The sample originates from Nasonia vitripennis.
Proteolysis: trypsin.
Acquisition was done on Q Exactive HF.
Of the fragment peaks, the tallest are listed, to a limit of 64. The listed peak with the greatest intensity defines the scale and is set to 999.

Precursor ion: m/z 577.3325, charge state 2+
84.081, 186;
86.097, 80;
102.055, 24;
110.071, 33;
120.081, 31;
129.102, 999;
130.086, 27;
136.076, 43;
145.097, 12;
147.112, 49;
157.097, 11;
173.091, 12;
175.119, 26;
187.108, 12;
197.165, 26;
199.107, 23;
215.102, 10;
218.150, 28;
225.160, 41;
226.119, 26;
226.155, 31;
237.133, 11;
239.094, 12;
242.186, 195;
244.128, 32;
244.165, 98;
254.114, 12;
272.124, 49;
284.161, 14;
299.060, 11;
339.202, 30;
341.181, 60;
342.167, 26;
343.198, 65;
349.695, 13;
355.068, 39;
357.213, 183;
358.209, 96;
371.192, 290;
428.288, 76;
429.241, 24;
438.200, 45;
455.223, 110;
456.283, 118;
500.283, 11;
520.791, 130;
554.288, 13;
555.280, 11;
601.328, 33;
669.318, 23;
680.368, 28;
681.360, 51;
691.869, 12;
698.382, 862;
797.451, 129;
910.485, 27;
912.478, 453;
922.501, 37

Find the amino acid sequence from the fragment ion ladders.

A precursor at m/z 577.3325 with charge 2+ means a neutral mass of 1152.650 Da.

y-ion series, C-terminus onward, starting at 19.018 (water plus a proton):
y1 147.112: +128.094 = K
y2 244.165: +97.053 = P
y3 358.209: +114.044 = N
y4 429.241: +71.032 = A
y5 500.283: +71.042 = A
y6 601.328: +101.045 = T
y7 698.382: +97.054 = P
y8 797.451: +99.069 = V
y9 912.478: +115.027 = D
Whole peptide (MH+) minus the last y ion: 241.18 = maybe K + L/I; order not shown

The b-ion series, read from the N-terminus, with a start of 1.007 (one proton):
b2 242.186: +241.179 = maybe K + L/I; order not shown
b3 357.213: +115.027 = D
b4 456.283: +99.070 = V

Putting the steps together: {241.179}DVPTAANPK. This is not a full sequence.

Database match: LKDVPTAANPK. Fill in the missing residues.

241.179 = LK (calculated 241.179)
Peptide mass: 1152.650 Da (calculated).

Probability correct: 99%
Assignments: 147.112: y(1), 244.165: y(2), 358.209: y(3), 429.241: y(4), 500.283: y(5), 601.328: y(6), 698.382: y(7), 349.695: y(7) 2+, 797.451: y(8), 912.478: y(9), 520.791: y(10) 2+, 242.186: b(2), 357.213: b(3), 456.283: b(4), 129.102: y(1)-H2O, 130.086: y(1)-NH3, 226.155: y(2)-H2O, 341.181: y(3)-NH3, 680.368: y(7)-H2O, 681.360: y(7)-NH3, 225.160: b(2)-NH3, 339.202: b(3)-H2O, 428.288: a(4), 145.097: int TA-CO, 173.091: int TA, 187.108: int DV-CO, 199.107: int PT, 215.102: int DV, 244.128: int KD, 343.198: int KDV, 455.223: int PTAAN, 84.081: K-NH3 immonium, 86.097: L/I immonium